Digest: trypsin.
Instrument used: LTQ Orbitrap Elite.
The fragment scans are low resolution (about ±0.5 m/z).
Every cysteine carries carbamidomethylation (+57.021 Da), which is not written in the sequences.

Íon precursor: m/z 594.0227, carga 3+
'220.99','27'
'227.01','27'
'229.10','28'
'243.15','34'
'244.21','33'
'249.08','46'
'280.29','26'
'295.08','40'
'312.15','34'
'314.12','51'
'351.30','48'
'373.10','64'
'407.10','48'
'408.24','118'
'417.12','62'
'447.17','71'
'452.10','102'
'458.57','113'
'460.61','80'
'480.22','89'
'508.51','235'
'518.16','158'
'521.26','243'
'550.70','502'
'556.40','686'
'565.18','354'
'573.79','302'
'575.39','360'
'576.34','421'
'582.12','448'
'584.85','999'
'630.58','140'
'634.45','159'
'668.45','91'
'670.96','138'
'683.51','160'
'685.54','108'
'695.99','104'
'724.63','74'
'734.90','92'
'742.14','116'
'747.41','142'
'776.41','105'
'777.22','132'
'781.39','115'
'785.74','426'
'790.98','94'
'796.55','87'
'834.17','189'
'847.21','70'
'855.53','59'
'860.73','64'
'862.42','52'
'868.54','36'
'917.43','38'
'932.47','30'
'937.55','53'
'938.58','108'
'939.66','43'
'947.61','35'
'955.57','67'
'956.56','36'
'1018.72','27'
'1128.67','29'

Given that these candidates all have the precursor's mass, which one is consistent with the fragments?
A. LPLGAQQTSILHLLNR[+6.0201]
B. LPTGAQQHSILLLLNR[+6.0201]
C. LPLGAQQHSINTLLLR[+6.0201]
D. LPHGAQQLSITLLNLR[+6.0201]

B

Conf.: very strong, 99%
Assignments: [(295.08, "y2"), (312.15, "b3"), (351.30, "b4-H2O"), (408.24, "y3"), (417.12, "b8(2+)"), (460.61, "b9(2+)"), (508.51, "b10-H2O(2+)"), (521.26, "y4"), (556.40, "y15(3+)"), (573.79, "b11(2+)"), (630.58, "b12(2+)"), (634.45, "y5"), (670.96, "y11(2+)"), (747.41, "y6"), (776.41, "y14-H2O(2+)"), (785.74, "y14(2+)"), (834.17, "y15(2+)"), (860.73, "y7"), (947.61, "y8"), (1128.67, "b11-H2O")]